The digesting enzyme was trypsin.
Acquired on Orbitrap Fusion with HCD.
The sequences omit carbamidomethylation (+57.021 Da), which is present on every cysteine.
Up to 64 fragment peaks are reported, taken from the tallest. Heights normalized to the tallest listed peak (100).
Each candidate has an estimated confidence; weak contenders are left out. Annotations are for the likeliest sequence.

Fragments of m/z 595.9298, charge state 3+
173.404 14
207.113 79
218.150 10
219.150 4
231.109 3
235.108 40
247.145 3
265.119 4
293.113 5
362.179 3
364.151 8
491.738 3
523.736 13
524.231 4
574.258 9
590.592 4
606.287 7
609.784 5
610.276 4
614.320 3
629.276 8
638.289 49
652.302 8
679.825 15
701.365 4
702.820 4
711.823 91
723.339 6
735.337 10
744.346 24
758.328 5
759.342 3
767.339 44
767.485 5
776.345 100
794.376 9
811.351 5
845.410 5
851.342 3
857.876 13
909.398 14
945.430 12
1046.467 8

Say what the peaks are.
mz,ion
218.150,y2 +AK
652.302,y6
723.339,y7 +A
794.376,y8 +A
909.398,y9 +D
1046.467,y10 +H
523.736,y10++
574.258,y11++ +T
609.784,y12++ +A
638.289,y13++ +G
711.823,y14++ +F
776.345,y15++ +E
857.876,y16++ +Y
235.108,b2 +AY
364.151,b3 +E
845.410,y9-CH4SO
491.738,y10-CH4SO++
606.287,y13-CH4SO++
629.276,y13-H2O++
679.825,y14-CH4SO++
702.820,y14-H2O++
744.346,y15-CH4SO++
767.339,y15-H2O++
207.113,a2
265.119,int. YE-CO
293.113,int. YE

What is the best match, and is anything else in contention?
AYEFGATHDAASM[+15.9949]AEAK
Reliability: near certain
Could also be: none in contention

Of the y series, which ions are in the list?
y2, y6, y7, y8, y9, y10, y11, y12, y13, y14, y15 and y16.

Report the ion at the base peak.
mz=776.345; ion=y15++; description=the last 15 residues (EFGATHDAASMAEAK), charge 2+